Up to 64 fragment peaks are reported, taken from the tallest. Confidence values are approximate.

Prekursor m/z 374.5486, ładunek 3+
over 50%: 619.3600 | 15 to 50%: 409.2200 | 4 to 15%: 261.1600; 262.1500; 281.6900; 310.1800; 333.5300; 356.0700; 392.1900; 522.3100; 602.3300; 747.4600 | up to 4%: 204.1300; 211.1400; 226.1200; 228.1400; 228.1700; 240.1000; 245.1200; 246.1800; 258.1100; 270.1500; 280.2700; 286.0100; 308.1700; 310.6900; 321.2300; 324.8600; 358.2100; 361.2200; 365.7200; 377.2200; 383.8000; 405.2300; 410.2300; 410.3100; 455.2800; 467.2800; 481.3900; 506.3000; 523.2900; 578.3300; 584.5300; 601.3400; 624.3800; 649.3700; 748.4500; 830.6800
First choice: STSVKPIFSR
ID confidence: almost certain
Close rivals: none close
Molecular formula: C50H84N14O15 | Theoretical neutral mass: 1120.6241 Da | Precursor mass error: -0.1 ppm | Intensity explained: 72% | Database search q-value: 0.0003 | Precursor neutral mass: 1120.624 Da | Termini: one end was not made by the enzyme
Annotation: y5 = 619.36 | y3 = 409.22 | y6 = 747.46 | y4 = 522.31 | y2 = 262.15 | y5^2 = 310.18 | int IF = 261.16 | y5-NH3 = 602.33 | y3-NH3 = 392.19 | y5-H2O = 601.34 | y2-NH3 = 245.12 | b3-H2O = 258.11 | y8^2 = 467.28 | int VK = 228.17 | y6-NH3^2 = 365.72 | int PIF = 358.21

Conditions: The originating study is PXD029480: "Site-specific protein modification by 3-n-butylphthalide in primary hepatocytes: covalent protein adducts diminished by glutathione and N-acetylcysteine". Organism(s): Rattus norvegicus. The study compares the hepatotoxicity of 3-n-butylphthalide and its major metabolites in primary human and rat hepatocytes, and maps covalent protein adducts formed by the reactive metabolite 3-OH-NBP. It also tests whether glutathione or N-acetylcysteine reduces these adducts. The single deposited run appears to be a control sample from rat hepatocytes. Digestion enzyme: trypsin. Mass spectrometer used: Q Exactive HF-X.